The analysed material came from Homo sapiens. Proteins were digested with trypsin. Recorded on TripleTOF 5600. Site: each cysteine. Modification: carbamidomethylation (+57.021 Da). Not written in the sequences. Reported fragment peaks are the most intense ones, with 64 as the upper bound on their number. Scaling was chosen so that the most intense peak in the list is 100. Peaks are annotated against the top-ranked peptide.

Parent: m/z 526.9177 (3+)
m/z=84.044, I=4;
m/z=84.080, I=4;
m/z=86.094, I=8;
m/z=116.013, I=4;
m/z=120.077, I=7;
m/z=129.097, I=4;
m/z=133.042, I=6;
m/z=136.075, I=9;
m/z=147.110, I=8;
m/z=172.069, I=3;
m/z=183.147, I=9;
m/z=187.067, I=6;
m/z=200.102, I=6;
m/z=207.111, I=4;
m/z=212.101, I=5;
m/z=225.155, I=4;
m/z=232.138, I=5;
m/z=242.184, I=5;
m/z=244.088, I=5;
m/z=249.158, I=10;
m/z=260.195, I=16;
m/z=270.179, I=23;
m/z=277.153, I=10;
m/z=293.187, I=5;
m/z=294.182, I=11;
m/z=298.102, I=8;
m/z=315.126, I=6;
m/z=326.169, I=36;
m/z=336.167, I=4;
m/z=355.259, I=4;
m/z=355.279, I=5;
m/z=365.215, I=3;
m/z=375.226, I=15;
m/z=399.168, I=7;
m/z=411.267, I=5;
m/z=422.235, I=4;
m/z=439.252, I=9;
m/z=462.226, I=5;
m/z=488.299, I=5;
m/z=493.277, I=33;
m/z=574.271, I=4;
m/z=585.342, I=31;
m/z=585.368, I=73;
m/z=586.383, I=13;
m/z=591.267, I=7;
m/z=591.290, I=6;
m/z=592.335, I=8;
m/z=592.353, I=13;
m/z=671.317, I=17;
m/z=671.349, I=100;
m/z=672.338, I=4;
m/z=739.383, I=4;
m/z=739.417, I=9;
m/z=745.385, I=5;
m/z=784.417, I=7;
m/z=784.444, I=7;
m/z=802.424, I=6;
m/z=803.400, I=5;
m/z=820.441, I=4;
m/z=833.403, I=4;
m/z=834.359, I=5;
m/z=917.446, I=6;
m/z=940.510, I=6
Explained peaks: 84.044 imm(Q-NH3); 84.080 imm(K-NH3); 86.094 imm(L/I); 133.042 imm(C(cam)); 136.075 imm(Y); 242.184 y2-H2O; 249.158 a2; 260.195 y2; 277.153 b2; 293.187 y5 2+; 326.169 int. PID; 375.226 y3; 439.252 int. PIDI; 488.299 y4; 585.368 y5; 591.267 b5; 745.385 y6; 784.417 y7-H2O; 802.424 y7; 834.359 b8; 917.446 y8
Peptide call: LYAQDADGCPIDIK
Confidence in the match: 99%
Alternatives: nothing close
PTMs: only the fixed ones
Elemental formula: C68H107N17O24S
Theoretical neutral mass: 1577.7396 Da
Error: -5.2 ppm
Explained intensity: 37%
Bonds covered: 9 of 13
Organism: Homo sapiens
Observed mass: 1577.731 Da